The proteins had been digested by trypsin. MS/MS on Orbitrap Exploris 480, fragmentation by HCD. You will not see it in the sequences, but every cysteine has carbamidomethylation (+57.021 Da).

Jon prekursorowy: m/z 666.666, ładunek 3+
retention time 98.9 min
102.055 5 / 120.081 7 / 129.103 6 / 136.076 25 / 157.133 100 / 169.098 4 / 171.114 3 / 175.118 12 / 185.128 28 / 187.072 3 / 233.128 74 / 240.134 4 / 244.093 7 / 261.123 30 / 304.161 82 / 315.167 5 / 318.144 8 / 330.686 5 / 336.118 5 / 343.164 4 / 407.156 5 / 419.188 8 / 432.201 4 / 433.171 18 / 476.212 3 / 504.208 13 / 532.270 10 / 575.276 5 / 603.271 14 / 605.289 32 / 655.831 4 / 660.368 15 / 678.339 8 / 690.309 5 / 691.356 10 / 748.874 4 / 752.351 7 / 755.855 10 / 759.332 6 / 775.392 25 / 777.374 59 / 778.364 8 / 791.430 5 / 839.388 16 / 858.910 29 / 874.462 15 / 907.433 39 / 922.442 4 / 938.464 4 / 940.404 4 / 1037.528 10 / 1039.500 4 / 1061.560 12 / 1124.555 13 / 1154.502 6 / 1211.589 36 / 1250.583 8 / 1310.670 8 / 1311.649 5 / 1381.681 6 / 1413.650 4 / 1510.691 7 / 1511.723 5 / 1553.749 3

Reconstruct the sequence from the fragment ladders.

Precursor neutral mass is 1996.976 Da (m/z 666.666, charge state 3+).

y-ion series, C-terminus onward, starting at 19.018 (water plus a proton):
y1 175.118: +156.100 = R
y2 304.161: +129.043 = E
y3 419.188: +115.027 = D
y4 532.270: +113.082 = L/I
y5 660.368: +128.098 = K
y6 775.392: +115.024 = D
y7 874.462: +99.070 = V
y8 1037.528: +163.066 = Y
y9 1124.555: +87.027 = S
y10 1211.589: +87.034 = S
y11 1310.670: +99.081 = V
y 1553.749: +243.079 = a gap consistent with D + Q, or E + N
Remaining mass between the last y ion and MH+: 444.23 = residues left unassigned

Sequence with mass gaps: {444.23}{243.079}VSSYVDKLDER. L = Leu or Ile.

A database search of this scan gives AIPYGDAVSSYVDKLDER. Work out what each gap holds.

- AIPY: calculated 444.237, observed 444.23
- GDA: calculated 243.086, observed 243.079
Whole peptide: calculated 1996.974 Da, measured 1996.976.

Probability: 99%
Peak identities:
Imm-E	102.055
Imm-Y	136.076
a2	157.133
int(AV)	171.114
y1	175.118
b2	185.128
int(DA)	187.072
int(PY-CO)	233.128
int(GDA)	244.093
int(PY)	261.123
y2	304.161
int(PYG)	318.144
y5++	330.686
int(YGD)	336.118
int(YGDA)	407.156
y3	419.188
int(PYGD)	433.171
int(PYGDA)	504.208
y4	532.270
y16+++	605.289
y11++	655.831
y5	660.368
y12++	691.356
y6	775.392
y14++	777.374
y15++	858.910
y7	874.462
y16++	907.433
y8	1037.528
y9	1124.555
y10	1211.589
y11	1310.670
y12	1381.681
y14	1553.749